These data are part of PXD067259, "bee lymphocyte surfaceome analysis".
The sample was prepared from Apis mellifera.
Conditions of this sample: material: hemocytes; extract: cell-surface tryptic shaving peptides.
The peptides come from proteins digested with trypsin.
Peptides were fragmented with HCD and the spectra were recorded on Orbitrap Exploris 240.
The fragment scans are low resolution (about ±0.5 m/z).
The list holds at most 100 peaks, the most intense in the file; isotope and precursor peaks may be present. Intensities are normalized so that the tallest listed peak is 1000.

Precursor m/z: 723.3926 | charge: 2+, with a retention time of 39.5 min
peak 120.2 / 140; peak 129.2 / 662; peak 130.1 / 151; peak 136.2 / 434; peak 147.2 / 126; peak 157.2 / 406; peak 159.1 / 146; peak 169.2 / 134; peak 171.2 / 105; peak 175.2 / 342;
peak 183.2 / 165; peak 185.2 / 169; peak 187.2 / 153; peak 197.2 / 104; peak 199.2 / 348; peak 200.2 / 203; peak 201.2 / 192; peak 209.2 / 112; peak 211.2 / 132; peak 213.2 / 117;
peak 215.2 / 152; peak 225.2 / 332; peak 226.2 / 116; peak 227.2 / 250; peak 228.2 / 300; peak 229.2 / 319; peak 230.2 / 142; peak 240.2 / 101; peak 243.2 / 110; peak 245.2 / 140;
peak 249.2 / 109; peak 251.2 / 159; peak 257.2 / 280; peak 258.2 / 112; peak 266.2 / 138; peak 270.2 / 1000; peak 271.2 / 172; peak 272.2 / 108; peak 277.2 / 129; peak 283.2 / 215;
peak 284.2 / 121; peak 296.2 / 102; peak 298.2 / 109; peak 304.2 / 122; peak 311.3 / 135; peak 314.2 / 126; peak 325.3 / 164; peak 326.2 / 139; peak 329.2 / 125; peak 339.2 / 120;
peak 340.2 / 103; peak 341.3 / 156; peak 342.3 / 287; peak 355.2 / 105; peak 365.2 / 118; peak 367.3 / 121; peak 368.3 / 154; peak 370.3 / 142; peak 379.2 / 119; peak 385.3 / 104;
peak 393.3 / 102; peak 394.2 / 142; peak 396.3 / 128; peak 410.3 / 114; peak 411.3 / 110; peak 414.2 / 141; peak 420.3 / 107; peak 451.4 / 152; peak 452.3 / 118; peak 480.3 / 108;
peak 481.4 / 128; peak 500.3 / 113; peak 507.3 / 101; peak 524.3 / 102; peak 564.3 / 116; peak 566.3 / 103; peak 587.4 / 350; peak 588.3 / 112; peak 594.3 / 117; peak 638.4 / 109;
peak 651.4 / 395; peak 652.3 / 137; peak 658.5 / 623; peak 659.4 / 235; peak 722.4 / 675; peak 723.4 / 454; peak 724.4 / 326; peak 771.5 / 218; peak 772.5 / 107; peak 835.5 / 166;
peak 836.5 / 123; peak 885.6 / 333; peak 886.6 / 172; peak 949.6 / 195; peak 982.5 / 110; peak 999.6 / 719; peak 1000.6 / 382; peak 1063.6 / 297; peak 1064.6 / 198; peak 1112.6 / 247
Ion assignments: 175.2 is y1+, 304.2 is y2+, 451.4 is y3+, 564.3 is y4+, 651.4 is y5+, 835.5 is y7+, 949.6 is y8+, 1063.6 is y9+, 157.2 is b2+, 270.2 is b3+, 480.3 is b5-NH3+, 594.3 is b6-NH3+, 129.2 is a2+, 652.3 is y5+ isotope, 1064.6 is y9+ isotope
Proposed peptide: GVLLNNLASLM[Oxidation]ER (99%)
Modifications: oxidation on M11 | Theoretical neutral mass: 1444.7708 Da | Precursor error: -0.1 ppm | Share of listed intensity explained: 22% | Bond coverage: 10 of 12 | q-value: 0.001 | From protein: Aldehyde dehydrogenase, mitochondrial (550687, A0A7M7R7A7) | Position in protein: 96-108 | Organism: Apis mellifera | Order taken from the database: G1-V2, L7-A8